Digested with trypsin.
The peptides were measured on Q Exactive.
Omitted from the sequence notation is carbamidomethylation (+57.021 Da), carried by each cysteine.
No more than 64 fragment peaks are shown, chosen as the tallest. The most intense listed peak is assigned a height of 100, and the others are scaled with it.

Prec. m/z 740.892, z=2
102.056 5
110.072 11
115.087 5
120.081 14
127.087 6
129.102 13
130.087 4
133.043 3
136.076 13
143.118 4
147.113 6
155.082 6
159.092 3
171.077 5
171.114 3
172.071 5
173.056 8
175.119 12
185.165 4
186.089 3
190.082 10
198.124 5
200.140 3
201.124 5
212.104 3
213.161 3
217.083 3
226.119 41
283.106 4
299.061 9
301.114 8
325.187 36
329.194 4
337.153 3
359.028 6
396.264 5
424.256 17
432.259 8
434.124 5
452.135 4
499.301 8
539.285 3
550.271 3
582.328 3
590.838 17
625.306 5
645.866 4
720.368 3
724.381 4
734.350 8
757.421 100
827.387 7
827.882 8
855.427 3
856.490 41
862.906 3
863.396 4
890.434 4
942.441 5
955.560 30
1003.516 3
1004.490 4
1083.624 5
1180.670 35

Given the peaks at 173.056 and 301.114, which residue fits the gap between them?
The residue matching the gap of 128.058 is glutamine (Q), residue mass 128.059.

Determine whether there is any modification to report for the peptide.
No, nothing to report.

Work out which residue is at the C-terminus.
Arginine, written R.

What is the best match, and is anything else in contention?
DGQPQVVPVEGSLR
Reliability: 99%
Other candidates: none close

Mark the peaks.
102.056 -> immonium E, 173.056 -> b(2), 175.119 -> y(1), 186.089 -> internal GQ, 198.124 -> internal QP-CO, 201.124 -> internal SL, 226.119 -> internal QP, 283.106 -> b(3)-H2O, 301.114 -> b(3), 325.187 -> internal PQV, 424.256 -> internal PQVV, 432.259 -> y(4), 582.328 -> y(11)-NH3^2, 590.838 -> y(11)^2, 645.866 -> y(12)-H2O^2, 757.421 -> y(7), 856.490 -> y(8), 955.560 -> y(9), 1083.624 -> y(10), 1180.670 -> y(11)

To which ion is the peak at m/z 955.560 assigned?
At m/z 955.560: y(9), corresponding to the last 9 residues (VVPVEGSLR), charge 1+.